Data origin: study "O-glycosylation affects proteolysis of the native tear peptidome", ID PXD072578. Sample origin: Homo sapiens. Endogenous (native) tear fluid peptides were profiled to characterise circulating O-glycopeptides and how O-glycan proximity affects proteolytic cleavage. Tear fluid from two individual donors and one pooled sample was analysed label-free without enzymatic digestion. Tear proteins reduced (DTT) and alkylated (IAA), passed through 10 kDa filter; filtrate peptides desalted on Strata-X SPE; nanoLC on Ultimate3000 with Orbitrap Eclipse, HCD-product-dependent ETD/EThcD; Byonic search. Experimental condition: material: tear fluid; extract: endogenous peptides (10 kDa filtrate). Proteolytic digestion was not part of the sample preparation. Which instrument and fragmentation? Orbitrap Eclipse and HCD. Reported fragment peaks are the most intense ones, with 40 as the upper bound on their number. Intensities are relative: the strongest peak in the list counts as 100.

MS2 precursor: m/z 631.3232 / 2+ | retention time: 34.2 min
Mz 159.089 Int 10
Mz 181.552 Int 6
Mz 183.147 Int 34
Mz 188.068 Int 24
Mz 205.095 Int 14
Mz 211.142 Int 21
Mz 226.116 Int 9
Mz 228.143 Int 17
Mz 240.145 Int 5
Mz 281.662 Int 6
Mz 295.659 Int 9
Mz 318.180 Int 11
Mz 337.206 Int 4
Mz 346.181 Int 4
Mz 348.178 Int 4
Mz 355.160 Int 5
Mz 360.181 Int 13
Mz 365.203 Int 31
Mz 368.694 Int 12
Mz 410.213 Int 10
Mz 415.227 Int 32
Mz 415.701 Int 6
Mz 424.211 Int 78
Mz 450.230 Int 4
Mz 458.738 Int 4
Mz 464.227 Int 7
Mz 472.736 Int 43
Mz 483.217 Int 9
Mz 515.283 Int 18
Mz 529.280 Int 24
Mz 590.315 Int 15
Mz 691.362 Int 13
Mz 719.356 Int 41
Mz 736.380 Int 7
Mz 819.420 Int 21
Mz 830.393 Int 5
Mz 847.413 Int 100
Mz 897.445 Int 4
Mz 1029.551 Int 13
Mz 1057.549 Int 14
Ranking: {"ARHPQEQPLW": "99%"}
Molecular formula: C57H84N18O15; Error: -3.6 ppm; Bonds covered: 7 of 9; From protein: Proline-rich protein 4 (PRR4, Q16378); Protein positions: 125-134; Species: Homo sapiens; Stretches of unproven order: A1-R2, P4-Q5
Interpreted peaks: 847.413 b7; 424.211 b7++; 472.736 b8++; 719.356 b6; 183.147 PL-CO internal; 415.227 y3; 365.203 b3; 529.280 b9++; 211.142 PL internal; 819.420 a7; 228.143 b2; 590.315 b5; 1057.549 b9; 205.095 y1; 691.362 a6; 1029.551 a9; 360.181 b6++; 318.180 y2; 159.089 imm(W); 295.659 b5++; 483.217 PQEQ internal; 226.116 PQ internal; 464.227 b8-NH3++; 415.701 b7-NH3++; 355.160 PQE internal; 830.393 b7-NH3; 897.445 y7; 337.206 a3; 348.178 b3-NH3